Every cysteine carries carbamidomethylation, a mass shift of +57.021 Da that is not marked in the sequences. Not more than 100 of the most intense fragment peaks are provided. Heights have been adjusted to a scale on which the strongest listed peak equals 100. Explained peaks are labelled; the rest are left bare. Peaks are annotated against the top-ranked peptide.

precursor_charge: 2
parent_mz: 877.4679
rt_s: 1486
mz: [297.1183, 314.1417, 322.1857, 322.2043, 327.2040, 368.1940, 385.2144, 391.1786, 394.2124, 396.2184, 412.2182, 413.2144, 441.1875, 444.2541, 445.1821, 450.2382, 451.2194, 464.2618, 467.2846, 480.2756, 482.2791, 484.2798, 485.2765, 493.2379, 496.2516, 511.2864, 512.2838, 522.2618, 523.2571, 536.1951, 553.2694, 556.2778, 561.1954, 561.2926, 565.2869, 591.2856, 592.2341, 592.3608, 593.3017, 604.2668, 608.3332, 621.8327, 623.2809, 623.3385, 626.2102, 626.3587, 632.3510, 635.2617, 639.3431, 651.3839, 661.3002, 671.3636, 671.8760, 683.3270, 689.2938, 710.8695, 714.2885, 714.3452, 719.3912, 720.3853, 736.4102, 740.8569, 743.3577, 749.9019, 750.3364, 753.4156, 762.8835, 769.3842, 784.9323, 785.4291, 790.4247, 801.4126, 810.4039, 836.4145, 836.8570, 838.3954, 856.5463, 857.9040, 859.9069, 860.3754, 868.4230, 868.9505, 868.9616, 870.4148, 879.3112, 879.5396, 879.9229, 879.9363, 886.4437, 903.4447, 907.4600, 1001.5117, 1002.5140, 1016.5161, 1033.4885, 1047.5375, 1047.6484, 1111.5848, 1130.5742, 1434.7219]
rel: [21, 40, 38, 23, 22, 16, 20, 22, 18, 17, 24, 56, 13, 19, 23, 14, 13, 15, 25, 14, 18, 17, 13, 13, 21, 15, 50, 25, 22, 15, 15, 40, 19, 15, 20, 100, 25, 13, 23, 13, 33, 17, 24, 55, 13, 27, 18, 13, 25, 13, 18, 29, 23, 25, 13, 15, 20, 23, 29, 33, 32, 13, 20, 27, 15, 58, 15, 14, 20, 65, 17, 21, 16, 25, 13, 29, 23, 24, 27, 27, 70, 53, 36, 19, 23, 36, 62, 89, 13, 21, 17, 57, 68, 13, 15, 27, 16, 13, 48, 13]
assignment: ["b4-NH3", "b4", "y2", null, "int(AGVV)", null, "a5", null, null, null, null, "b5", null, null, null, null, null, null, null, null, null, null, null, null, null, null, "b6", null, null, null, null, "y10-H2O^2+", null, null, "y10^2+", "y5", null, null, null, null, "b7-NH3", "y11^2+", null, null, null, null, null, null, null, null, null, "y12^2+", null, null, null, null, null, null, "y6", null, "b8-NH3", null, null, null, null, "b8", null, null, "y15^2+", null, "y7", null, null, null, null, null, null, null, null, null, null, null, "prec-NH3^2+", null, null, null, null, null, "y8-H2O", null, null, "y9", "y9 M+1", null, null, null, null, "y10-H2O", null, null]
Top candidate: NAAGVVIQPNAKPGDFR (high)
PTMs: none
Calculated mass: 1752.9271 Da
Bond coverage: 10 of 16

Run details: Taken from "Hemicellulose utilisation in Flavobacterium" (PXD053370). Sample: Flavobacterium sp. F52. Recorded for this sample: strain: DSM2064 (UW101); material: whole cells; medium: minimal A medium with xyloglucan. Proteolysis: trypsin. The instrument used was Orbitrap Fusion.